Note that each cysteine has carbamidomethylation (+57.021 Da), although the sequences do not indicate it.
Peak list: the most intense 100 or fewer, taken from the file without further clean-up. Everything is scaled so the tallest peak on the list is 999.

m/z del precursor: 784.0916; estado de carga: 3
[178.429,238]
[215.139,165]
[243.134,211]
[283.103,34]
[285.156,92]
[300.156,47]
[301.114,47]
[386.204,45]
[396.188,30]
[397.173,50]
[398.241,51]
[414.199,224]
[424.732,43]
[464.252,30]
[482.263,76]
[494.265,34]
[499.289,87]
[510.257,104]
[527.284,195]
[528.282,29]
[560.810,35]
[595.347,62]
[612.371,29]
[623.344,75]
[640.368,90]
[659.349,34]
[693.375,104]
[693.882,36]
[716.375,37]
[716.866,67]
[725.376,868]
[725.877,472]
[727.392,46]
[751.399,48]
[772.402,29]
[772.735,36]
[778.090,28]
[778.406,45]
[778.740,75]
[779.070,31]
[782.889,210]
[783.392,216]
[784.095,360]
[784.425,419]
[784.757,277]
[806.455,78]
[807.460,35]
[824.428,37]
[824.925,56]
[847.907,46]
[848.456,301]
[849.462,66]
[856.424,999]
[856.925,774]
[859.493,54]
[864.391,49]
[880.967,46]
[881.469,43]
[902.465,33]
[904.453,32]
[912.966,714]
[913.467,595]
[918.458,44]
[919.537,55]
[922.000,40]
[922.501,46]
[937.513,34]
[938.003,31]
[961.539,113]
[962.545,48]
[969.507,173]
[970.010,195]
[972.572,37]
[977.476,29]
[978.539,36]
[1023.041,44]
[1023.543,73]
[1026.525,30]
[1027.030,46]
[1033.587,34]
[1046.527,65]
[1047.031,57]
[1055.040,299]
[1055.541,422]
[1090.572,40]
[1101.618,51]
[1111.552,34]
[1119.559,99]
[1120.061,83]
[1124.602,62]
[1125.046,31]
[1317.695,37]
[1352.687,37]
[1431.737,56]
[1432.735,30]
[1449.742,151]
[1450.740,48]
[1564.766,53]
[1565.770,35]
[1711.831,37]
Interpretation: VASHIANILNSEELDIQDLKK
Match confidence: highly likely
Lower-ranked matches: -
Elemental formula: C102H172N28O35; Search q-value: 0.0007; Measured neutral mass: 2349.253 Da; Specificity: one end was not made by the enzyme
Peak labels: 560.810: b(11)++; 659.349: y(11)++; 693.375: b(7); 716.375: y(12)++; 727.392: y(19)+++; 778.090: precursor-H2O+++; 784.095: precursor+++; 784.425: precursor+++ isotope; 784.757: precursor+++ 2nd isotope; 806.455: b(8); 807.460: b(8) isotope; 859.493: y(7); 919.537: b(9); 922.000: y(16)++; 922.501: y(16)++ isotope; 972.572: y(8); 978.539: y(17)++; 1033.587: b(10); 1090.572: y(19)++; 1101.618: y(9); 1317.695: y(11); 1431.737: y(12); 1432.735: y(12) isotope

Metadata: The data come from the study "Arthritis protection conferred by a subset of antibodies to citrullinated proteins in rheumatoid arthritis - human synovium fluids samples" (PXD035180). Sample: Homo sapiens. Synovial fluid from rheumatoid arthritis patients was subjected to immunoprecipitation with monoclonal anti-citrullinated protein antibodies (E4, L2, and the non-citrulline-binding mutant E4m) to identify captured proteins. Experimental condition: material: synovial fluid, immunoprecipitated; clinical group: rheumatoid arthritis. Proteins were subjected to digestion with trypsin. Instrument: Orbitrap Fusion Lumos (fragmentation by HCD).